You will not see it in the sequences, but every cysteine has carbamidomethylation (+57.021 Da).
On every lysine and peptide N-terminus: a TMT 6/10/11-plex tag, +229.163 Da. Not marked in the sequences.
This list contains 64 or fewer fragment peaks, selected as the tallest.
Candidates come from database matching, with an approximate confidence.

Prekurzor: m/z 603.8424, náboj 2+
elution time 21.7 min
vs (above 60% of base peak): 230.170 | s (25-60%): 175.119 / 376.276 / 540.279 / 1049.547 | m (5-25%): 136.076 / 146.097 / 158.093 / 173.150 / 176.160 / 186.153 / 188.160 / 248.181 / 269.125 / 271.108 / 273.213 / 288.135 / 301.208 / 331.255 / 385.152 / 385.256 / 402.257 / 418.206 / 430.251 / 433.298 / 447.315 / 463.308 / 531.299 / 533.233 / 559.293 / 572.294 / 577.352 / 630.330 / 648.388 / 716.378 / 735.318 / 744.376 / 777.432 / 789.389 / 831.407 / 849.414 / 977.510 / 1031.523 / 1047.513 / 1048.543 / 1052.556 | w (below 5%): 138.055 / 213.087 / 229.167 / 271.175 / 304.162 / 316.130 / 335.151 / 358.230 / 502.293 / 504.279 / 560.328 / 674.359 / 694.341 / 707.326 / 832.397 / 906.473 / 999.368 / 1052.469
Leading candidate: AEEANSK, probability 99%
Modified residues: only the fixed ones
Protein match: Liprin-alpha-3 (Ppfia3, P60469)
Protein positions: 280-286
Taxon: Mus musculus
Order not shown by the fragments: none
Peaks accounted for:
whole tag 230.170
a_1 273.213
b_1 301.208
y_1 376.276
a_2 402.257
b_2 430.251
y_2 463.308
a_3 531.299
b_3 559.293
y_3-NH3 560.328
y_3 577.352
b_4 630.330
y_4 648.388
a_5 716.378
b_5 744.376
y_5 777.432
b_6 831.407
y_6 906.473
Another precursor seems to contribute: SLEDDNER [z=2] - y_1 175.119, y_2 304.162, y_3 418.206, y_4 533.233, b_4 674.359, b_5 789.389

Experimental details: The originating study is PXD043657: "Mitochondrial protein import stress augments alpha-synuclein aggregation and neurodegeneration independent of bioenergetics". The sample was sourced from Mus musculus. Recorded for this sample: material: spinal cord, Triton X-100 insoluble fraction; extract: 0.5% Triton X-100 insoluble fraction. Protein digestion was performed with trypsin. Instrument used: Orbitrap Fusion Lumos.